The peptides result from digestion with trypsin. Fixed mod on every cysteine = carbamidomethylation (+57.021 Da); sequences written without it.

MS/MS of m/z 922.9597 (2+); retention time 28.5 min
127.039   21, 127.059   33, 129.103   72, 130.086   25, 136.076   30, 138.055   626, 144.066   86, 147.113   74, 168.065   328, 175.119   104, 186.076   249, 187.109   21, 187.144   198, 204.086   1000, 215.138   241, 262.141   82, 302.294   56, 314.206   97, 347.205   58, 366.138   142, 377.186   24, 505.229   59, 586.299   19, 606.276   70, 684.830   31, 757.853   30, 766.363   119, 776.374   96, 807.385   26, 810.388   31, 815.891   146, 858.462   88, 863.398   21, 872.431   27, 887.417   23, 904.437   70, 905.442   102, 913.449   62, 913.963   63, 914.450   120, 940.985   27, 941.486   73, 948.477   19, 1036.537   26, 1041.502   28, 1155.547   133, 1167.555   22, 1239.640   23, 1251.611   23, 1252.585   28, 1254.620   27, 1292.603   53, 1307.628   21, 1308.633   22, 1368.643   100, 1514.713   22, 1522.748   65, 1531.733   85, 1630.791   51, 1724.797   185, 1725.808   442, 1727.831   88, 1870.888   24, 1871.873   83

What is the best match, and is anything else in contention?
TIVYNVNHQGLTNEDK (0.99)

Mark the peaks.
129.103 = y1-H2O, 130.086 = y1-NH3, 136.076 = imm(Y), 147.113 = y1, 187.144 = a2, 215.138 = b2, 262.141 = y2, 314.206 = b3, 377.186 = int. VYN, 505.229 = y4, 606.276 = y5, 684.830 = y12^2+, 757.853 = y13-NH3^2+, 766.363 = y13^2+, 776.374 = y7, 807.385 = y14-NH3^2+, 815.891 = y14^2+, 872.431 = y15^2+, 887.417 = y8-NH3, 904.437 = y8, 913.963 = p-H2O^2+, 914.450 = p-NH3^2+, 941.486 = b8, 1041.502 = y9, 1155.547 = y10, 1239.640 = b11, 1254.620 = y11, 1368.643 = y12, 1514.713 = y13-NH3, 1531.733 = y13, 1630.791 = y14

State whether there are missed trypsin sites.
No.